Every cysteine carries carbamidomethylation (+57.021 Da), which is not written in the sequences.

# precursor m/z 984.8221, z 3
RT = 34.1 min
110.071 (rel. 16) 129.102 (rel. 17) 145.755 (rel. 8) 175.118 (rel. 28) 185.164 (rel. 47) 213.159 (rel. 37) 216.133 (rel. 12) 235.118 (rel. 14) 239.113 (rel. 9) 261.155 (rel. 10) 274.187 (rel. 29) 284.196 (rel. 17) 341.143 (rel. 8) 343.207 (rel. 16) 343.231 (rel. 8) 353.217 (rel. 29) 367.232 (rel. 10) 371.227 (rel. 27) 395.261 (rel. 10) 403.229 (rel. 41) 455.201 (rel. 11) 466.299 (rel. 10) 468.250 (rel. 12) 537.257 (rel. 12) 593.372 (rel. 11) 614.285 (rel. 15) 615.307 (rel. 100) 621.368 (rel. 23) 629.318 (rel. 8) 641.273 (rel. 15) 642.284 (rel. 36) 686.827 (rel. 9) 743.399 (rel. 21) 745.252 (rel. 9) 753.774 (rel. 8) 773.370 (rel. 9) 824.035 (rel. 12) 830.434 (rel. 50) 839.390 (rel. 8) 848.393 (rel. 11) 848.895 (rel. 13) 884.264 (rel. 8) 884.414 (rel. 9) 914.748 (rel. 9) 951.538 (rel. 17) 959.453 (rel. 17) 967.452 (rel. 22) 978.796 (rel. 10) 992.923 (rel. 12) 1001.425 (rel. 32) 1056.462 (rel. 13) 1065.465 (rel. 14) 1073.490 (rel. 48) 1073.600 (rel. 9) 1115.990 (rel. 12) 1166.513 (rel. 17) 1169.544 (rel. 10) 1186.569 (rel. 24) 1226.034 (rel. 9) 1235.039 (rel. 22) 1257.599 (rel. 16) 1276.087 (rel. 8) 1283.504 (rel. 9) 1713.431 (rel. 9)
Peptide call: VLASIHTTKPENSSDDALNESKPDEVR
Chance of being right: 99%
Not ruled out: n/a
PTMs: none
Formula: C123H202N36O48
Mass error: -0.9 ppm
Matched intensity: 49%
Measured neutral mass: 2951.444 Da
Peaks accounted for: H immonium 110.07; y1 175.12; a2 185.16; b2 213.16; internal SK 216.13; internal HT 239.11; y2 274.19; b3 284.20; internal PEN 341.14; a4 343.23; b4-H2O 353.22; b4 371.23; y3 403.23; b5-H2O 466.30; y9++ 537.26; a6 593.37; y5 615.31; b6 621.37; y11++ 629.32; y12++ 686.83; y6 743.40; y7 830.43; y18-NH3++ 992.92

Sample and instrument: The specimen is from Homo sapiens. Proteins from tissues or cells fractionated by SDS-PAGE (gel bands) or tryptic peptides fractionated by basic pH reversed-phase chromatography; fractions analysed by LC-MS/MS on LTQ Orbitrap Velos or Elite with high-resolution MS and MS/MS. Digestion: trypsin. The peptide ions were fragmented by HCD.